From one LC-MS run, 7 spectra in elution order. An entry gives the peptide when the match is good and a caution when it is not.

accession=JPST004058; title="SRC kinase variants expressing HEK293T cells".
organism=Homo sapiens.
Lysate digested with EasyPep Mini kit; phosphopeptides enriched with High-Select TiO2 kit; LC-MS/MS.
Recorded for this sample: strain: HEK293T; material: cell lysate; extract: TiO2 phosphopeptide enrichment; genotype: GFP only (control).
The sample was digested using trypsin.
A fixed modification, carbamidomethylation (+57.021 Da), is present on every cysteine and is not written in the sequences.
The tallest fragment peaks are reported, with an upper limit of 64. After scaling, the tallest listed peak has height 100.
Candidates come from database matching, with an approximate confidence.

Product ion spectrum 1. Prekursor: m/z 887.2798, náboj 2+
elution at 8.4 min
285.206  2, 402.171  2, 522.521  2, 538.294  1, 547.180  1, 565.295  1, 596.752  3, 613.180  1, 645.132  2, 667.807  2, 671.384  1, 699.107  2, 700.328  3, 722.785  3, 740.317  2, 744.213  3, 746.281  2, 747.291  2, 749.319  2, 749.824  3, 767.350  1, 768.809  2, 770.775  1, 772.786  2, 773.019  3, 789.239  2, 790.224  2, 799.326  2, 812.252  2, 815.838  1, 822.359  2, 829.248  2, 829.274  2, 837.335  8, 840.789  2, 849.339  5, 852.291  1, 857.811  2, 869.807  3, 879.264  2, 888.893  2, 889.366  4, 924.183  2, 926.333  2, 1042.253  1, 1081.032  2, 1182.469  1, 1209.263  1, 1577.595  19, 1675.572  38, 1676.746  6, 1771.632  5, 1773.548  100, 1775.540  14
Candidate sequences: none found

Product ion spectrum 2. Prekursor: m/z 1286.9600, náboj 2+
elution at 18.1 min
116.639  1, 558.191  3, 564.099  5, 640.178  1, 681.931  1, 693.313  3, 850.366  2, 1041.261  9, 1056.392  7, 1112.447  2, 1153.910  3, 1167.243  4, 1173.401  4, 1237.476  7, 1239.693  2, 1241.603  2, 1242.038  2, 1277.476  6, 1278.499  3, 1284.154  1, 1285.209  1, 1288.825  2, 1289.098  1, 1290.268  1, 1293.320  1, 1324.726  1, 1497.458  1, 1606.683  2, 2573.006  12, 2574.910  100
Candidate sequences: no reliable match

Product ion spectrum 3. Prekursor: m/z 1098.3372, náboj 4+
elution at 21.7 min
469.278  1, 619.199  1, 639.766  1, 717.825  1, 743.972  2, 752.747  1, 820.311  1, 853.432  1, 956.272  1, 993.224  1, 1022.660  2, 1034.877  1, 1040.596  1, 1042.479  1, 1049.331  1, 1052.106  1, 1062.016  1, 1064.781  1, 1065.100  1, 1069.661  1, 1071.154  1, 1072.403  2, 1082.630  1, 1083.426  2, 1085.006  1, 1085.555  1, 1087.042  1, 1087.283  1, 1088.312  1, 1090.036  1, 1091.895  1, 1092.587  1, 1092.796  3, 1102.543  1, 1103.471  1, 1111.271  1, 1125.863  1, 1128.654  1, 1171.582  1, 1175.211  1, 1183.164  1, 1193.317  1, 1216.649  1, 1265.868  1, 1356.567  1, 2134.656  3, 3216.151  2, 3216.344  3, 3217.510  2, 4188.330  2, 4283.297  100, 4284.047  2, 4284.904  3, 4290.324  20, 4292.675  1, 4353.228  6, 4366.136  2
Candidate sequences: unassigned

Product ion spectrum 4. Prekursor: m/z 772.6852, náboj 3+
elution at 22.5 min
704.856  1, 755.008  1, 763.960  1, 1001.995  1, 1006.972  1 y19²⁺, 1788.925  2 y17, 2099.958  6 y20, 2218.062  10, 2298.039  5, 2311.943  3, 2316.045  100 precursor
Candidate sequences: {"SESGS[Phospho]PSAGGHSKPPHS[Phospho]PLVLK": "doubtful, 35%", "SESGS[Phospho]PSAGGHS[Phospho]KPPHSPLVLK": "doubtful, 5%", "SESGSPSAGGHS[Phospho]KPPHS[Phospho]PLVLK": "doubtful, 5%"}

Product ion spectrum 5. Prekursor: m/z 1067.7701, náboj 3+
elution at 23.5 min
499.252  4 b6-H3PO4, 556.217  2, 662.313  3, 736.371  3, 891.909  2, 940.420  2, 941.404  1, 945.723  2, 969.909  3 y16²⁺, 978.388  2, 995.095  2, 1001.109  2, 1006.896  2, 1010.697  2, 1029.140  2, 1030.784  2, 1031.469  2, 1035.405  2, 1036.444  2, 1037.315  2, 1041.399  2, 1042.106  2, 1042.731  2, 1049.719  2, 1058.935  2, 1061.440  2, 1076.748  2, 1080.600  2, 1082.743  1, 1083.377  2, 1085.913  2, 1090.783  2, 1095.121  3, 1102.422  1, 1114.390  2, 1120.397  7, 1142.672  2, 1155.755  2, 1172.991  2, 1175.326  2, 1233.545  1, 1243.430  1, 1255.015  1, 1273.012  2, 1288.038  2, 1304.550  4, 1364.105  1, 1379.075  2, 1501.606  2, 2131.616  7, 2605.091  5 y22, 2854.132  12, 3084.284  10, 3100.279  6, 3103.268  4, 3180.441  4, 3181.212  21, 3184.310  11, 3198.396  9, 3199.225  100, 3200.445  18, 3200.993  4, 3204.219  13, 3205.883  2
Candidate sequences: {"SLAASS[Phospho]PPPCSQPSQCPEEKPQESS[Phospho]PMK": "doubtful, 20%", "S[Phospho]LAASSPPPCSQPSQCPEEKPQESS[Phospho]PMK": "doubtful, 15%", "SLAAS[Phospho]SPPPCSQPSQCPEEKPQESS[Phospho]PMK": "doubtful, 5%", "SLAASS[Phospho]PPPCSQPSQCPEEKPQES[Phospho]SPMK": "doubtful, 5%"}

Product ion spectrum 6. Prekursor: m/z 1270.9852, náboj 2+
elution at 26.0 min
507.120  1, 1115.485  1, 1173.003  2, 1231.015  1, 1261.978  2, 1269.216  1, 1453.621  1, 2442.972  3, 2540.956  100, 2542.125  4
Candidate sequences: no reliable match

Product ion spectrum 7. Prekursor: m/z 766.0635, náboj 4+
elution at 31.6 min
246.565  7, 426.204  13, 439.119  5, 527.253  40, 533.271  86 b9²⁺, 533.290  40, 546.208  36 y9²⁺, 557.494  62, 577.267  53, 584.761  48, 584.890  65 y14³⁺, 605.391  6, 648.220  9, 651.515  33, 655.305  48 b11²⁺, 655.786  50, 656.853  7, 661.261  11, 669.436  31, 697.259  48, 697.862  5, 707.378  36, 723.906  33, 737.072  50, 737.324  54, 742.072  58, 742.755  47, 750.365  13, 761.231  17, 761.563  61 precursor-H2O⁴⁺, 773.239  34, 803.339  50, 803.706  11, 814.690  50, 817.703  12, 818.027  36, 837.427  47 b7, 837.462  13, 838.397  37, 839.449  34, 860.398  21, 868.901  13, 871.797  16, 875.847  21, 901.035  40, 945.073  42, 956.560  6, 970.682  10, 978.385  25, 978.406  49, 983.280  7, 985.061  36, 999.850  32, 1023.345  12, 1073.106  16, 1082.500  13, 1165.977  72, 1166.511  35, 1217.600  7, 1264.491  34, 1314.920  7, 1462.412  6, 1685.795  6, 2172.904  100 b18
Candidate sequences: {"IPNHVFEIDEDCEKDEDSSSLCS[Phospho]QK": "doubtful, 20%", "IPNHVFEIDEDCEKDEDSSS[Phospho]LCSQK": "doubtful, 15%", "IPNHVFEIDEDCEKDEDS[Phospho]SSLCSQK": "doubtful, 10%", "IPNHVFEIDEDCEKDEDSS[Phospho]SLCSQK": "doubtful, 10%"}